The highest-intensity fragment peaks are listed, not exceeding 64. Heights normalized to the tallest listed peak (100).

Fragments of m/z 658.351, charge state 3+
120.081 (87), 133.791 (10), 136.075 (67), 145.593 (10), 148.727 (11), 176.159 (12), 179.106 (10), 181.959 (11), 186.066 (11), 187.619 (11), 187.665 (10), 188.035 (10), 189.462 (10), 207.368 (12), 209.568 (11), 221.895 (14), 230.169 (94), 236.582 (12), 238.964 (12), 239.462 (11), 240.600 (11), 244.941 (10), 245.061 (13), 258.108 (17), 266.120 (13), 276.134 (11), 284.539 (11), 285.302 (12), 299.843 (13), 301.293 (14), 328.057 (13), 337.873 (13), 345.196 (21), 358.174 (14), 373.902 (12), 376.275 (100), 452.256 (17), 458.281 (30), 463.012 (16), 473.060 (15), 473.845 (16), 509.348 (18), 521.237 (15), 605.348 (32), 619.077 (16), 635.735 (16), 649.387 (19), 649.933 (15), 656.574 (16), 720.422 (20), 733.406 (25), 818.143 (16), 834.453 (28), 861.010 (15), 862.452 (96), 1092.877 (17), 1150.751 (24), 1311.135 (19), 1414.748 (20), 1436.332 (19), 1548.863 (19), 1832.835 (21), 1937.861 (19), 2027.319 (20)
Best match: [+229.1629]-DIFQEVYEASWK[+229.1629], probability 0.99
Monoisotopic mass: 1972.0348 Da
Matched intensity: 46%
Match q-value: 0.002
Observed mass: 1972.031 Da
Ions assigned:
120.081 87 immonium F
133.791 10 ?
136.075 67 immonium Y
145.593 10 ?
148.727 11 ?
176.159 12 ?
179.106 10 ?
181.959 11 ?
186.066 11 ?
187.619 11 ?
187.665 10 ?
188.035 10 ?
189.462 10 ?
207.368 12 ?
209.568 11 ?
221.895 14 ?
230.169 94 tag ion
236.582 12 ?
238.964 12 ?
239.462 11 ?
240.600 11 ?
244.941 10 ?
245.061 13 ?
258.108 17 ?
266.120 13 ?
276.134 11 ?
284.539 11 ?
285.302 12 ?
299.843 13 ?
301.293 14 ?
328.057 13 ?
337.873 13 ?
345.196 21 b1+
358.174 14 ?
373.902 12 ?
376.275 100 y1+
452.256 17 ?
458.281 30 b2+
463.012 16 ?
473.060 15 ?
473.845 16 ?
509.348 18 ?
521.237 15 ?
605.348 32 b3+
619.077 16 ?
635.735 16 ?
649.387 19 y3+
649.933 15 ?
656.574 16 ?
720.422 20 y4+
733.406 25 b4+
818.143 16 ?
834.453 28 a5+
861.010 15 ?
862.452 96 b5+
1092.877 17 ?
1150.751 24 ?
1311.135 19 ?
1414.748 20 ?
1436.332 19 ?
1548.863 19 ?
1832.835 21 ?
1937.861 19 ?
2027.319 20 ?

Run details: Cleavage enzyme: trypsin. Acquisition details: instrument Q Exactive, fragmentation HCD.